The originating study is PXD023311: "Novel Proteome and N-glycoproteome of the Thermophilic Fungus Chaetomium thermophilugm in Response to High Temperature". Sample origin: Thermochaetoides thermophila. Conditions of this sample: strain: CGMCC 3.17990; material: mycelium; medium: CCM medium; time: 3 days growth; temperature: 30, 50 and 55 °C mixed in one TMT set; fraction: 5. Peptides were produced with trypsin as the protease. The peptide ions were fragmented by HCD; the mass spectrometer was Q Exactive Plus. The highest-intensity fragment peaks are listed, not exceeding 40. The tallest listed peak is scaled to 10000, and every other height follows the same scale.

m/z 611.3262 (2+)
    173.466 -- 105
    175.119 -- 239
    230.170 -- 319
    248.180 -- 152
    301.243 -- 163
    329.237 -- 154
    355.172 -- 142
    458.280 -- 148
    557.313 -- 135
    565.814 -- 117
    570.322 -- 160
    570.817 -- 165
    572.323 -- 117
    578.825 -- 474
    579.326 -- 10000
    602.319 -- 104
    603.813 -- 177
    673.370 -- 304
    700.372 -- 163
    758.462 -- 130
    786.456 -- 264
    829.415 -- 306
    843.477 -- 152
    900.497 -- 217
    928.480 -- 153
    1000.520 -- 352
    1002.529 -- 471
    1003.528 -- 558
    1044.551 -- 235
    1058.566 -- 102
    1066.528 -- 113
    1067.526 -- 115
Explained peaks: 175.119 = y1; 329.237 = b1; 458.280 = b2; 572.323 = b3; 673.370 = b4; 786.456 = b5; 843.477 = b6; 900.497 = b7; 700.372 = y7-CH4SO; 829.415 = y8-CH4SO; 301.243 = a1; 758.462 = a5; 579.326 = precursor-CH4SO++; 602.319 = precursor-H2O++; 230.170 = cleaved tag
Assignment: (+229.16)-VENTIGGM(+15.99)R
Confidence in the match: high
Alternative assignments: n/a
Mods: a TMT 6/10/11-plex tag on the N-terminus and oxidation on M8
Monoisotopic mass: 1220.6386 Da
Precursor error: -0.6 ppm
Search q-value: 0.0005
Protein: Citrate synthase (CTHT_0010810, G0S0Q0)
Measured neutral mass: 1220.638 Da
Order taken from the database: none